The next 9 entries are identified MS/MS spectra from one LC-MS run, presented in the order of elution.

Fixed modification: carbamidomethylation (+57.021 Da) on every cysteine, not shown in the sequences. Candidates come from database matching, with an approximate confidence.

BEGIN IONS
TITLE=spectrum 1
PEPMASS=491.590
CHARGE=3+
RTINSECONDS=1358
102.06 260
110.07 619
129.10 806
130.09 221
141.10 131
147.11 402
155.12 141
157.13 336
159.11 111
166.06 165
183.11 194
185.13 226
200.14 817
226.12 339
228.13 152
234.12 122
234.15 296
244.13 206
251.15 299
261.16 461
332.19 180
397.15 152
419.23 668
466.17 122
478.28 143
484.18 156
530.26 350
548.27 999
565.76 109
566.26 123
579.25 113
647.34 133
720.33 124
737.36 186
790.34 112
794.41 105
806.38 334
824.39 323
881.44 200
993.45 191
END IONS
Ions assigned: {"y1": 147.11, "y2": 234.15, "y8": 794.41, "y9": 881.44, "b2": 185.13, "y1-H2O": 129.10, "y1-NH3": 130.09, "a2": 157.13, "imm(H)": 110.07}
Call: IAAAQHSMTGSAISK (0.90)
Modified residues: none; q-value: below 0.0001; Observed mass: 1471.748 Da
Further peaks fit a co-eluting peptide: NIIHGSDSVESANK/3 at m/z 490.91, with b2 228.13, y2 261.16, y3 332.19, y4 419.23, b4 478.28, y5 548.27, y6 647.34, b7 737.36, b8 824.39, y10 993.45

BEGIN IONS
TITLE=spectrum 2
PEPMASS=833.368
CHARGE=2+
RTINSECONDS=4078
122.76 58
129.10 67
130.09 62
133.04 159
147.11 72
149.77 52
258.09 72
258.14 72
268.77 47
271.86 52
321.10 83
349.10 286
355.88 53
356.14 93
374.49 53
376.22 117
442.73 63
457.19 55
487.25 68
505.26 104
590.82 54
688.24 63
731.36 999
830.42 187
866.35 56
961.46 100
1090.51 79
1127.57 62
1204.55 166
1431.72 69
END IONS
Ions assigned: {"y1": 147.11, "y3": 376.22, "y4": 505.26, "y6": 731.36, "y7": 830.42, "y8": 961.46, "y9": 1090.51, "y10": 1204.55, "b3": 349.10, "y1-H2O": 129.10, "y1-NH3": 130.09, "y2-NH3": 258.14, "y4-H2O": 487.25, "b6-NH3": 688.24, "a3": 321.10, "internal PEE": 356.14, "internal PEET": 457.19, "imm(C(cam))": 133.04}
Call: MGCLNEMVPEETQK (0.99)
Modified residues: only the fixed ones; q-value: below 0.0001; Observed mass: 1664.721 Da

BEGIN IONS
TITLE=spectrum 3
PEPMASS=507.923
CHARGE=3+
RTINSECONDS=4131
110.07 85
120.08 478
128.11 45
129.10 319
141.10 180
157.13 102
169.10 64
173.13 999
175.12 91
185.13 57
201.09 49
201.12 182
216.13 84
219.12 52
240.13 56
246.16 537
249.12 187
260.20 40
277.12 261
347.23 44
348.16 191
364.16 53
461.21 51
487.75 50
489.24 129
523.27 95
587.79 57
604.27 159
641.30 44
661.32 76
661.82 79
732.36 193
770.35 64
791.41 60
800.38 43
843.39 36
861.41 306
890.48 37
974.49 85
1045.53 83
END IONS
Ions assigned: {"y1": 175.12, "y2": 246.16, "y4": 489.24, "y5": 604.27, "y6": 732.36, "y7": 861.41, "y8": 974.49, "y8(2+)": 487.75, "y9": 1045.53, "y9(2+)": 523.27, "y10(2+)": 587.79, "y11(2+)": 661.32, "b2": 201.12, "y7-H2O": 843.39, "a2": 173.13, "internal AI-CO": 157.13, "internal AI": 185.13, "internal EA": 201.09, "internal FE-CO": 249.12, "internal FE": 277.12, "internal FEA": 348.16, "imm(F)": 120.08, "y11(2+) isotope": 661.82}
Call: SLFEAIEKDQDAR (0.99)
Modified residues: none; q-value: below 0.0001; Observed mass: 1520.747 Da

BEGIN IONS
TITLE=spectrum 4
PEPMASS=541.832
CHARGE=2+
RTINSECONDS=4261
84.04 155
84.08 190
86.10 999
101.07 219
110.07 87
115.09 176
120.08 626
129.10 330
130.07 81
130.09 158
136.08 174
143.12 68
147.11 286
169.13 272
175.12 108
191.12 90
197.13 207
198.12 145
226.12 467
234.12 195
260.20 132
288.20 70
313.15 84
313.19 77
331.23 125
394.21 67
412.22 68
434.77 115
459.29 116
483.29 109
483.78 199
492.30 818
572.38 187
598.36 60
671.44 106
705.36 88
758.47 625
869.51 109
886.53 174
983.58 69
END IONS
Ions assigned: {"y1": 147.11, "y2": 260.20, "y3": 331.23, "y4": 459.29, "y5": 572.38, "y6": 671.44, "y7": 758.47, "y8": 886.53, "y9": 983.58, "y9(2+)": 492.30, "b2": 197.13, "b4": 412.22, "y1-H2O": 129.10, "y1-NH3": 130.09, "y8-NH3": 869.51, "y8-H2O(2+)": 434.77, "y9-H2O(2+)": 483.29, "y9-NH3(2+)": 483.78, "b4-H2O": 394.21, "a2": 169.13, "internal PQ-CO": 198.12, "internal PQ": 226.12, "internal PQS": 313.15, "internal LQA": 313.19, "imm(Q-NH3)": 84.04, "imm(K-NH3)": 84.08, "imm(L/I)": 86.10, "imm(Q)": 101.07}
Call: VPQSVLQALK (0.99)
Modified residues: none; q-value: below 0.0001; Observed mass: 1081.649 Da

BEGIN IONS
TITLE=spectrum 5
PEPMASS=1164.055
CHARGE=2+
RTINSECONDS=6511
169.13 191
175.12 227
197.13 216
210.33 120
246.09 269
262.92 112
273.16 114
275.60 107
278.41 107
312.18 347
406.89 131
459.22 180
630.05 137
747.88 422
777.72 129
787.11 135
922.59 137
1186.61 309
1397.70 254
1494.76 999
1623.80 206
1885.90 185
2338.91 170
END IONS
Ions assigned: {"y1": 175.12, "y10": 1186.61, "y12": 1397.70, "y13": 1494.76, "y13(2+)": 747.88, "y14": 1623.80, "y16": 1885.90, "b2": 246.09, "internal PV-CO": 169.13, "internal PV": 197.13, "internal PVFD": 459.22}
Call: MNPVFDEPPNPTNVEETLQR (0.90)
Modified residues: none; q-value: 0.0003; Observed mass: 2326.095 Da

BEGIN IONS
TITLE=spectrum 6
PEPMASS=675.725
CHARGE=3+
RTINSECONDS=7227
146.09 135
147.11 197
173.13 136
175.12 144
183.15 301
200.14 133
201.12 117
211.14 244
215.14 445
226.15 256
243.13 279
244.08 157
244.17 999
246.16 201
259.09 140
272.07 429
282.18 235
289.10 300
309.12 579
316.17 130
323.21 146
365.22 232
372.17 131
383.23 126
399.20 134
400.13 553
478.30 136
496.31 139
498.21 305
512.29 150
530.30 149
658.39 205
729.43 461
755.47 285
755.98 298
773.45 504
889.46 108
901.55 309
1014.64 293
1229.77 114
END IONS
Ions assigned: {"y1": 147.11, "y2": 244.17, "y7": 773.45, "y8": 901.55, "y9": 1014.64, "y14(2+)": 755.47, "b2": 289.10, "y2-H2O": 226.15, "y6-H2O": 658.39, "b2-NH3": 272.07, "b3-NH3": 400.13, "b4-H2O": 498.21, "internal PL-CO": 183.15, "internal PL": 211.14, "internal TI": 215.14, "internal PLA": 282.18, "internal PFA": 316.17, "internal PLAT": 383.23, "internal PLATI": 496.31, "internal PFATL": 530.30, "y14(2+) isotope": 755.98}
Call: QCQVPLATIIKPFATLPK (0.90)
Modified residues: only the fixed ones; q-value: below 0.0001; Observed mass: 2024.153 Da

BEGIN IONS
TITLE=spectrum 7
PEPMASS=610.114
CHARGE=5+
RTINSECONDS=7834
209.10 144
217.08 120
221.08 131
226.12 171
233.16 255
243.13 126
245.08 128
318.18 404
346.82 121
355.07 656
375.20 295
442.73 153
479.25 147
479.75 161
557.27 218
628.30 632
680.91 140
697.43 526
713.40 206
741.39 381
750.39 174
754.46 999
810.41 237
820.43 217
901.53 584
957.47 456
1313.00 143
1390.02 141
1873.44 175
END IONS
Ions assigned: {"y3": 318.18, "y4": 375.20, "y9": 820.43, "y10(2+)": 479.25, "b5": 557.27, "b6": 628.30, "b7": 741.39, "b9": 957.47, "b8-H2O": 810.41, "a7": 713.40, "y10(2+) isotope": 479.75}
Call: GVRDEALSELSGIKDCIFVHAGGFIGGNK (0.90)
Modified residues: only the fixed ones; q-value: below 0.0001; Observed mass: 3045.534 Da

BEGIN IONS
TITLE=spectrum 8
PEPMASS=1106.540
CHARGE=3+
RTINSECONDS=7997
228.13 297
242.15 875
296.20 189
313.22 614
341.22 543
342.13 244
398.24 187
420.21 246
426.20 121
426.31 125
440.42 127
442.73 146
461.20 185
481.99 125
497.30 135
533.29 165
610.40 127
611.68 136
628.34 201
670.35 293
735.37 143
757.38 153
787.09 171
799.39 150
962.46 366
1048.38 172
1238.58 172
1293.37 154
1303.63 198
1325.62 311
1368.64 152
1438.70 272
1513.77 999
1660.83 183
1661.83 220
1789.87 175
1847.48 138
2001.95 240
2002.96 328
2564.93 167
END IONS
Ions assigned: {"y4": 420.21, "y5": 533.29, "y6": 670.35, "y7": 799.39, "y8": 962.46, "y11": 1303.63, "y13": 1513.77, "y13(2+)": 757.38, "y14": 1660.83, "y15": 1789.87, "y17": 2001.95, "b3": 242.15, "b4": 341.22, "b7": 610.40, "a4": 313.22, "internal IN": 228.13, "internal PDE": 342.13, "y14 isotope": 1661.83, "y17 isotope": 2002.96}
Call: LGAVLGVNYAEDNPDEFPINNIYEHLGSEK (0.90)
Modified residues: none; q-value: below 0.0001; Observed mass: 3316.598 Da

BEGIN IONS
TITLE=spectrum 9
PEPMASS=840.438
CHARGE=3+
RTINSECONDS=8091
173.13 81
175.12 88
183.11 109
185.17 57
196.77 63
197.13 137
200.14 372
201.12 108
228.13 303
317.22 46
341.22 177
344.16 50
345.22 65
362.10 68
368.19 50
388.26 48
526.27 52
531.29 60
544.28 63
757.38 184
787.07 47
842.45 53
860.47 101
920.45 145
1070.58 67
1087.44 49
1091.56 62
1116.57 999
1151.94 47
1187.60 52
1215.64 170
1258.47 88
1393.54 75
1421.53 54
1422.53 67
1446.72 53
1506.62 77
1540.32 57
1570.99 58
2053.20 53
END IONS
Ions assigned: {"y1": 175.12, "y3": 345.22, "y5": 531.29, "y7": 757.38, "y8": 920.45, "y10": 1116.57, "y11": 1215.64, "b2": 228.13, "b3": 341.22, "b11-H2O": 1187.60, "a2": 200.14, "internal LS-CO": 173.13, "internal LS-H2O": 183.11, "internal VP": 197.13, "internal LS": 201.12}
Call: NLLSDTPYTVTVVPVYPEGEGLR (0.90)
Modified residues: none; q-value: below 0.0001; Observed mass: 2518.292 Da

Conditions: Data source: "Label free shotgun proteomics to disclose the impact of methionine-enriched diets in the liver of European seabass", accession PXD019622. Organism of origin: Dicentrarchus labrax. Proteins were proteolysed with trypsin. Instrument for these spectra: Q Exactive.